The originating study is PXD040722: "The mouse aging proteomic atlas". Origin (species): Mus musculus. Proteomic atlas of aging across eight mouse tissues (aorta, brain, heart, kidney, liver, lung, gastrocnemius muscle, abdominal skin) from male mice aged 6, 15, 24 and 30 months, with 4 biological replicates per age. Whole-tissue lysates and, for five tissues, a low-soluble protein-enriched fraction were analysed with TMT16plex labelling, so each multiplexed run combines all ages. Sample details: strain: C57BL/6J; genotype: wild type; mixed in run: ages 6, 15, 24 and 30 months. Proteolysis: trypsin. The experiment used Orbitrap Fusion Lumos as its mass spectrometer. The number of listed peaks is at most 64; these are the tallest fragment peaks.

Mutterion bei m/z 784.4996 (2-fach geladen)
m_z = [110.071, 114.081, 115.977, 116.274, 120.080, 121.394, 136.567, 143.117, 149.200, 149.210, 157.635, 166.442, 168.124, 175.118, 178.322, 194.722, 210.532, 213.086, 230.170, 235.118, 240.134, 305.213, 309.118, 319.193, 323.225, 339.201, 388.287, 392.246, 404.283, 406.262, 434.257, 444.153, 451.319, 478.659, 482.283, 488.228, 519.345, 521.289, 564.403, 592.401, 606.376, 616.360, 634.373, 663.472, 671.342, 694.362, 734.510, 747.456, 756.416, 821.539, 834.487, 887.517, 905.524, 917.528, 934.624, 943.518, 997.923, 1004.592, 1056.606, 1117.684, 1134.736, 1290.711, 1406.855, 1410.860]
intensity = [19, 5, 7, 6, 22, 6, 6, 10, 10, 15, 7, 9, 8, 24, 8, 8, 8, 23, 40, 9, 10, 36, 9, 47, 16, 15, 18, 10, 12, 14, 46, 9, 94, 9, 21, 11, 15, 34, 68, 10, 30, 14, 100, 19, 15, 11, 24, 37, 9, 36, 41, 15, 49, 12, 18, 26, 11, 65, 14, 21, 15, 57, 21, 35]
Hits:
#1 (tmtpro)-ESILSAVLK(tmtpro) (almost certain, 99%)
Modifications: a TMTpro tag on the N-terminus and a TMTpro tag on K9 | Elemental formula: C59[13C]14H128N12[15N]4O20 | Intensity explained: 54% | Cleavages seen: 8 of 8 | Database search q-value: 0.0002 | Neutral mass: 1566.985 Da | Order taken from the database: none
Labelled peaks: 305.213 is whole tag | 406.262 is a1+ | 434.257 is b1+ | 451.319 is y1+ | 521.289 is b2+ | 564.403 is y2+ | 606.376 is a3+ | 616.360 is b3-H2O+ | 634.373 is b3+ | 663.472 is y3+ | 734.510 is y4+ | 747.456 is b4+ | 821.539 is y5+ | 834.487 is b5+ | 887.517 is b6-H2O+ | 905.524 is b6+ | 934.624 is y6+ | 1004.592 is b7+ | 1117.684 is b8+ | 1134.736 is y8+